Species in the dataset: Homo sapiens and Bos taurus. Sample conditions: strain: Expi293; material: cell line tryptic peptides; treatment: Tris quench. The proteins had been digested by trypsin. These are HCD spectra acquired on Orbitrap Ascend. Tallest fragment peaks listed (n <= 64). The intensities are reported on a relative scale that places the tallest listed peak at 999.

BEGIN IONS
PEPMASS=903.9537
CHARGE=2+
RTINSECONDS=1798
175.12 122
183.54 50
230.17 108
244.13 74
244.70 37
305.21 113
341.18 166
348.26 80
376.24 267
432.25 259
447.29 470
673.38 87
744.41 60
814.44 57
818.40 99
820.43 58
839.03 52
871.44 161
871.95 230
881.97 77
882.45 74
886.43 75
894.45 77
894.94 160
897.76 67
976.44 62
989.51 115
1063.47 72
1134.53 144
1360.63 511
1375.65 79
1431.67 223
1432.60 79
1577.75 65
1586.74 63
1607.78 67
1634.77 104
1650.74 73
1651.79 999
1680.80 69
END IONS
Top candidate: [+304.2071]-AAPEASGTPSSDAVSR, 90%
PTMs: a TMTpro tag on the N-terminus; Chemical formula: C68[13C]7H124N20[15N]2O29; Monoisotopic mass: 1805.9080 Da; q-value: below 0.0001; From protein: Coronin-1A (CORO1A, P31146); Residues: 417-432; Taxon: Homo sapiens; Residues whose order the peaks leave open: P3-E4, G7-T8, P9-D12, A13-S15
Fragment matches: y1+ at 175.12; y4+ at 432.25; y8+ at 818.40; y10+ at 976.44; y11+ at 1063.47; y12+ at 1134.53; y14+ at 1360.63; y15+ at 1431.67; b1+ at 376.24; b2+ at 447.29; b4+ at 673.38; b5+ at 744.41; b8+ at 989.51; b12+ at 1375.65; a1+ at 348.26; precursor-H2O++ at 894.94; intact tag at 305.21